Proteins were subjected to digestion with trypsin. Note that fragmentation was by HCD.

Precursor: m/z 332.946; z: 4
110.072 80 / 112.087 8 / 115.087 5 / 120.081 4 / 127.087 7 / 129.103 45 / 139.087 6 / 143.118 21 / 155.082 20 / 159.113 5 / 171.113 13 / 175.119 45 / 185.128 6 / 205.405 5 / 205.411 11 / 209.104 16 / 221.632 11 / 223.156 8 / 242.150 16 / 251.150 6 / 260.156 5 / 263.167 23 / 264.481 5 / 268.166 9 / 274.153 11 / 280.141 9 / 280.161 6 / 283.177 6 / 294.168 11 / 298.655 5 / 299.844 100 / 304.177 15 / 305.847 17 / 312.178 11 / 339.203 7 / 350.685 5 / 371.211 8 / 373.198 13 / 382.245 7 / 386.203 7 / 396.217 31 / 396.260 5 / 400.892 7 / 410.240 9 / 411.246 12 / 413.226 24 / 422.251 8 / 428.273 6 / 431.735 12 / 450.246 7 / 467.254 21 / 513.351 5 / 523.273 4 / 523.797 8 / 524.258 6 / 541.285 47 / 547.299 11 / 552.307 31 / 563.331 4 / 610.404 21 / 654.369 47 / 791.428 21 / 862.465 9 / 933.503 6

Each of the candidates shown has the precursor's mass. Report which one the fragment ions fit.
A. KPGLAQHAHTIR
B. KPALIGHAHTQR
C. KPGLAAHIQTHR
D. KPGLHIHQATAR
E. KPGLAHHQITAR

C = KPGLAAHIQTHR.

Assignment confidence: 0.99
Fragment annotation:
110.072 immonium H
654.369 y5
541.285 y4
175.119 y1
552.307 y10(2+)
396.217 y6(2+)
413.226 y3
143.118 int(GL-CO)
791.428 y6
467.254 y8(2+)
155.082 int(PG)
242.150 int(IQ)
209.104 int(AH)
171.113 int(GL)
431.735 y7(2+)
312.178 y2
547.299 int(PGLAAH)
294.168 y2-H2O
280.141 int(AAH)
410.240 int(PGLAA)
268.166 int(PGL)
862.465 y7
223.156 int(HI-CO)
523.797 y9(2+)
112.087 immonium R-NH3
127.087 int(PG-CO)
400.892 y11(3+)
450.246 int(AHIQ)
339.203 int(PGLA)
251.150 int(HI)
524.258 y4-NH3
933.503 y8
283.177 b3
185.128 int(LA)
396.260 b4
264.481 y6(3+)
523.273 y4-H2O